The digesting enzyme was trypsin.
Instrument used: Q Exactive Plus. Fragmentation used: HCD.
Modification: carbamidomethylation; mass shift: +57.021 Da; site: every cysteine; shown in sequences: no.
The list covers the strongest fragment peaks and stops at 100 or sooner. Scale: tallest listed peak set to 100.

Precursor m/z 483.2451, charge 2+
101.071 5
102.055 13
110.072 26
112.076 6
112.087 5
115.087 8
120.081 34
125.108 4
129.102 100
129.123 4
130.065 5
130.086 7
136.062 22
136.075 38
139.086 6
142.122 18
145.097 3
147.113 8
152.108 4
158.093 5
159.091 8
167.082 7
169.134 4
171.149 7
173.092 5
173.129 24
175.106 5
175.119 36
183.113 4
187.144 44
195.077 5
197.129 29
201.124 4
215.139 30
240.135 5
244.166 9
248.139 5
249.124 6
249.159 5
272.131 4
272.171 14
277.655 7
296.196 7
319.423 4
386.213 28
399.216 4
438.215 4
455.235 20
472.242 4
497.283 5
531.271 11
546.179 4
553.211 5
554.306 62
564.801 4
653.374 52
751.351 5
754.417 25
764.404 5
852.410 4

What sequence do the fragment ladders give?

Precursor: m/z 483.2451; charge: 2+; neutral mass: 964.476 Da.

y-ion series, C-terminus onward, starting at 19.018 (water plus a proton):
y1 175.119: +156.101 = R
y3 386.213: +211.094 = a gap that could be N + P
y4 553.211: +166.998 = S(+79.97)
y6 751.351: +198.140 = possibly V + V
y7 852.410: +101.059 = T
From the end of the y ladder to the whole peptide (MH+): 113.07 = L/I

Together the steps give LT[198.140]S[+79.9663][211.094]R, with each open stretch written as its mass. Mass does not tell L from I, so L stands for either.

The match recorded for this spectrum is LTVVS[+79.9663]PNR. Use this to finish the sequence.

VV accounts for the 198.140 gap (calc. 198.137).
PN accounts for the 211.094 gap (calc. 211.096).
Whole peptide: calculated 964.474 Da, measured 964.476.

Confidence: 99%
Annotation: imm R-NH3 112.09 | y1-NH3 158.09 | internal TV-CO 173.13 | y1 175.12 | internal TV-H2O 183.11 | a2 187.14 | b2-H2O 197.13 | internal TV 201.12 | b2 215.14 | y2-NH3 272.13 | y5-H3PO4^2 277.66 | b3-H2O 296.20 | y3 386.21 | y4-H3PO4 455.24 | y4 553.21 | y5-H3PO4 554.31 | y6-H3PO4 653.37 | y6 751.35 | y7-H3PO4 754.42 | y7 852.41